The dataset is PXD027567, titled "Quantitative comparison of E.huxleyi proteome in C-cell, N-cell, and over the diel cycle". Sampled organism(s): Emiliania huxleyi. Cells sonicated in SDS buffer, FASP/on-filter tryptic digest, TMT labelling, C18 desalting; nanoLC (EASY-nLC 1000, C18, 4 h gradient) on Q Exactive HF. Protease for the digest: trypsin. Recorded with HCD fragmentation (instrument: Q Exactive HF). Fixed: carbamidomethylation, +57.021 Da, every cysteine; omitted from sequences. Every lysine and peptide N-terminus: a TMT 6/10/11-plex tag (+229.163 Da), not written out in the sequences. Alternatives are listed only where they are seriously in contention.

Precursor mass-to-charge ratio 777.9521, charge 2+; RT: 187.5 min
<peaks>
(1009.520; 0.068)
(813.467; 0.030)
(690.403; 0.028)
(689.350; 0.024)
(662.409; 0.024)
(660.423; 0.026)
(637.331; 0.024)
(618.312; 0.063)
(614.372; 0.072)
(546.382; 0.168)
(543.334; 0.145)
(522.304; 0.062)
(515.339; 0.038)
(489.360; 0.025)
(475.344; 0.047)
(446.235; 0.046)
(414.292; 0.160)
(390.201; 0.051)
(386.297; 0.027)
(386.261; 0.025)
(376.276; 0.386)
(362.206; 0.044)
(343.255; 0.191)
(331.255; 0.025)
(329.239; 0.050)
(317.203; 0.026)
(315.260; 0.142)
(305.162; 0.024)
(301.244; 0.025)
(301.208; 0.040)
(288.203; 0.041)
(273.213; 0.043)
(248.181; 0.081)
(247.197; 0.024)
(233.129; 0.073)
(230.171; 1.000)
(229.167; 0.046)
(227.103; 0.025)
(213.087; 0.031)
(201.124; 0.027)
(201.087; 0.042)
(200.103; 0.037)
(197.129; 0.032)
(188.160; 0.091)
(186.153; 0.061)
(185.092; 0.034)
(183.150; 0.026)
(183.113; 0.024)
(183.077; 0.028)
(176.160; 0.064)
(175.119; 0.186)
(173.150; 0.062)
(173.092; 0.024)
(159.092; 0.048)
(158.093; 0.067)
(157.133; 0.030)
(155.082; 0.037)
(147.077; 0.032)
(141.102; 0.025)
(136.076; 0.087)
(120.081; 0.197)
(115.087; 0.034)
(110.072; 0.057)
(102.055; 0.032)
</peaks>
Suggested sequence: LAEFGFDAVK (confidence 0.99)
Chemical formula: C68[13C]8H117N13[15N]2O19 | Calculated monoisotopic mass: 1553.8859 Da | Bond coverage: 7 of 9 | Residues the ladder does not order: G5-D7
Interpreted peaks: 102.055 (Imm-E), 120.081 (Imm-F), 230.171 (intact tag), 315.260 (a1), 343.255 (b1), 376.276 (y1), 386.297 (a2), 414.292 (b2), 475.344 (y2), 515.339 (a3), 543.334 (b3), 546.382 (y3), 662.409 (a4), 690.403 (b4), 1009.520 (b7)